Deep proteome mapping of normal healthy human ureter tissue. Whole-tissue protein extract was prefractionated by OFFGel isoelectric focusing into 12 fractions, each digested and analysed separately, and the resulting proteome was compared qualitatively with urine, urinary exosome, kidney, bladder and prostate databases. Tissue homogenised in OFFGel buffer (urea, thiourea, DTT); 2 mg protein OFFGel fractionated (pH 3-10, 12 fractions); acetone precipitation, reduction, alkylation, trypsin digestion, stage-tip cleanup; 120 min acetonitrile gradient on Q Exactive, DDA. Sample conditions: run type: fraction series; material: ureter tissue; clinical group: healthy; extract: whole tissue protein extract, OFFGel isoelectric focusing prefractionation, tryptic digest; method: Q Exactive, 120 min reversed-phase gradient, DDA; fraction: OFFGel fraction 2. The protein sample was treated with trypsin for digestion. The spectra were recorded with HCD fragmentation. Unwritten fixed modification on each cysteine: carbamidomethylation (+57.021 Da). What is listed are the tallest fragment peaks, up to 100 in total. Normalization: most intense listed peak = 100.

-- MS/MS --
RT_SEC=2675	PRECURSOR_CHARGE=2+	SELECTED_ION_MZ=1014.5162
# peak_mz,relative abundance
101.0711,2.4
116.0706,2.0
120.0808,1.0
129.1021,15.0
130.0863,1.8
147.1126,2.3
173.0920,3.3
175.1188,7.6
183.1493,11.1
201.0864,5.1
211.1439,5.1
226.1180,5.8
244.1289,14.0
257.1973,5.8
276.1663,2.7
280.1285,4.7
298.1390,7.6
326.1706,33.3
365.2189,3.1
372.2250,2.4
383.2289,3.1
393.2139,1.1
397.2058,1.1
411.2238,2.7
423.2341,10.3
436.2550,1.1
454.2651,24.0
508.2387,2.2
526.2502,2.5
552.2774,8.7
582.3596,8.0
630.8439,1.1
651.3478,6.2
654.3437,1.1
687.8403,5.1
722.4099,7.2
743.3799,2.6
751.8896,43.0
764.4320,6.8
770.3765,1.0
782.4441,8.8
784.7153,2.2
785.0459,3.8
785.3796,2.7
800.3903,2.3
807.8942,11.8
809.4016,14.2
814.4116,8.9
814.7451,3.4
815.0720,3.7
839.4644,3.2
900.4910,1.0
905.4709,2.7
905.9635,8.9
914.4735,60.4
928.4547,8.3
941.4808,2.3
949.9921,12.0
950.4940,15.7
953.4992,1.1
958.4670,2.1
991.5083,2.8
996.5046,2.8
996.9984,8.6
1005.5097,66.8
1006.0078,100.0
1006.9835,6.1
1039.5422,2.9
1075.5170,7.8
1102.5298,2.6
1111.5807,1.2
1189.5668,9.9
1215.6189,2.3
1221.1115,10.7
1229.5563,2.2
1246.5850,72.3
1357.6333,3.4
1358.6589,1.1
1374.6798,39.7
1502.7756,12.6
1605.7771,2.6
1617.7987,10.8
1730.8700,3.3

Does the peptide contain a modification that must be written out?
No modifications to list.

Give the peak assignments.
175.1188 [y1], 276.1663 [y2], 423.2341 [y3], 552.2774 [y4], 651.3478 [y5], 814.4116 [y6], 928.4547 [y7], 1075.5170 [y8], 1189.5668 [y9], 1246.5850 [y10], 1374.6798 [y11], 687.8403 [y11^2], 1502.7756 [y12], 751.8896 [y12^2], 1617.7987 [y13], 809.4016 [y13^2], 1730.8700 [y14], 914.4735 [y15^2], 949.9921 [y16^2], 201.0864 [b2], 298.1390 [b3], 411.2238 [b4], 526.2502 [b5], 654.3437 [b6], 782.4441 [b7], 839.4644 [b8], 953.4992 [b9], 1605.7771 [b14], 1229.5563 [y10-NH3], 743.3799 [y12-NH3^2], 800.3903 [y13-H2O^2], 905.4709 [y15-H2O^2], 905.9635 [y15-NH3^2], 941.4808 [y16-NH3^2], 280.1285 [b3-H2O], 393.2139 [b4-H2O], 508.2387 [b5-H2O], 764.4320 [b7-H2O], 173.0920 [a2], 383.2289 [a4], 1005.5097 [precursor-H2O^2], 1006.0078 [precursor-NH3^2], 183.1493 [int(PI-CO)], 211.1439 [int(PI)], 244.1289 [int(DK)], 257.1973 [int(KK)], 326.1706 [int(PID)], 372.2250 [int(DKK)], 397.2058 [int(APID)], 454.2651 [int(PIDK)], 582.3596 [int(PIDKK)], 120.0808 [immonium F], 950.4940 [y16^2 M+1]

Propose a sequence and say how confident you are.
1. EAPIDKKGNFNYVEFTR (secure, 99%)

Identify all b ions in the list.
b2, b3, b4, b5, b6, b7, b8, b9 and b14.

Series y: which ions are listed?
y1, y2, y3, y4, y5, y6, y7, y8, y9, y10, y11, y12, y13, y14, y15 and y16.

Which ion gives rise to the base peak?
m/z: 1006.0078 | Ion: precursor-NH3^2 | Description: the whole peptide after loss of ammonia

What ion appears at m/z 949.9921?
m/z 949.9921 is y16^2: the last 16 residues (APIDKKGNFNYVEFTR), charge 2+.